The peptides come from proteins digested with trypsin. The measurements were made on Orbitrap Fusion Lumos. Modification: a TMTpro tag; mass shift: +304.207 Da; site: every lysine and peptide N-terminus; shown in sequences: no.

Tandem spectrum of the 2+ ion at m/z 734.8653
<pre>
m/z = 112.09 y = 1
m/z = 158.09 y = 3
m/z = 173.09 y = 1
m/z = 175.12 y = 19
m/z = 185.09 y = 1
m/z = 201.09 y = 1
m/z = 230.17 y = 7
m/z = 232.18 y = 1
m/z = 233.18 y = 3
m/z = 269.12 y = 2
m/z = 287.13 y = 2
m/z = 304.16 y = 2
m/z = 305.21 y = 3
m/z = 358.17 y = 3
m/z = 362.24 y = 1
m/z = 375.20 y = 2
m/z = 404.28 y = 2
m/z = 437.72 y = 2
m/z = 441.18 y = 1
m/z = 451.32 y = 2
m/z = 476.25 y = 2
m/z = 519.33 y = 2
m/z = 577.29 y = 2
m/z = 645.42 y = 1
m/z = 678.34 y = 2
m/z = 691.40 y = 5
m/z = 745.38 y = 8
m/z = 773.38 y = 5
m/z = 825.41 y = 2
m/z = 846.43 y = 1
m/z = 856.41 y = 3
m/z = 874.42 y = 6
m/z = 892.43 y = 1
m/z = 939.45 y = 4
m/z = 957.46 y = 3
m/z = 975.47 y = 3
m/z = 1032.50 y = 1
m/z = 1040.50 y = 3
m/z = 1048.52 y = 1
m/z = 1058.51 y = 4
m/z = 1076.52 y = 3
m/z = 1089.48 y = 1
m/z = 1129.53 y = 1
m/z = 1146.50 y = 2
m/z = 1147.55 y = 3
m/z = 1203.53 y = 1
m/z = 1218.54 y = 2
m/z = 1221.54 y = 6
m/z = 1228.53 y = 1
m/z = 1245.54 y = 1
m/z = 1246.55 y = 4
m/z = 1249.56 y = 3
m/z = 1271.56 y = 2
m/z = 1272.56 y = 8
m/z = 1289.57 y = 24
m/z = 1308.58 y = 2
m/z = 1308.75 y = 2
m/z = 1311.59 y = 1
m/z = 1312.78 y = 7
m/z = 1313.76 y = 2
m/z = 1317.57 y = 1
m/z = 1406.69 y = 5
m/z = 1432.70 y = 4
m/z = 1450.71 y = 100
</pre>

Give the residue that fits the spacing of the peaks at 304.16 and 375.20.
Subtraction gives 71.04, which matches the residue mass of alanine (A) (71.04).

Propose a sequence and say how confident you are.
GGGGSGNTTTAER, probability 90%

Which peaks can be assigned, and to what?
Imm-R-NH3	112.09
y1-NH3	158.09
y1	175.12
y2-NH3	287.13
y2	304.16
tag ion	305.21
y3-NH3	358.17
b1	362.24
y3	375.20
y4	476.25
y5	577.29
y6	678.34
b7-H2O	773.38
b8-H2O	874.42
b8	892.43
b9-H2O	975.47

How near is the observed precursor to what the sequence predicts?
m/z (calc) = 734.8692; error = -5.3 ppm.